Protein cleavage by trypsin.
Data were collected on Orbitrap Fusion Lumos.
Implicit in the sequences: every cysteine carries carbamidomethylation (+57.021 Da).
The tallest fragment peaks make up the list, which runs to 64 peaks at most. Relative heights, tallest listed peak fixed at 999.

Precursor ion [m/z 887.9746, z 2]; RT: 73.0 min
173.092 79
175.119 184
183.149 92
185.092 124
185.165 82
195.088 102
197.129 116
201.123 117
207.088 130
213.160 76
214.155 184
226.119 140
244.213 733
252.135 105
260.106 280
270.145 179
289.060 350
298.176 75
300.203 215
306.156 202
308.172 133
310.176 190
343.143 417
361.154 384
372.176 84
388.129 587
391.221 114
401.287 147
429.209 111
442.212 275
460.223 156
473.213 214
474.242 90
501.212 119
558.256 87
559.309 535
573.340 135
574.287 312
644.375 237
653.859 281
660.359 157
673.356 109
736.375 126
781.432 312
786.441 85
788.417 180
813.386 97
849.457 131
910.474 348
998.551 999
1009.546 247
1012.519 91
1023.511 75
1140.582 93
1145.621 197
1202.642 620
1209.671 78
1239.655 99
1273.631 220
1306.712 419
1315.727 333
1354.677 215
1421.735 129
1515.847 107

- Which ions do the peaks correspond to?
  559.309 [y(5)]; 660.359 [y(6)]; 788.417 [y(8)]; 998.551 [y(10)]; 1145.621 [y(11)]; 1202.642 [y(12)]; 1315.727 [y(13)]; 1515.847 [y(15)]; 260.106 [b(2)]; 361.154 [b(3)]; 460.223 [b(4)]; 343.143 [b(3)-H2O]; 442.212 [b(4)-H2O]; 252.135 [int. ATP-H2O]; 270.145 [int. ATP]; 474.242 [int. CTVI]

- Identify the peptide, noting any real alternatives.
  VCTVIGFPLGATPSEVK, 0.99

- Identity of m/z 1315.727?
  The peak at m/z 1315.727 comes from y(13), that is, the last 13 residues (IGFPLGATPSEVK), charge 1+.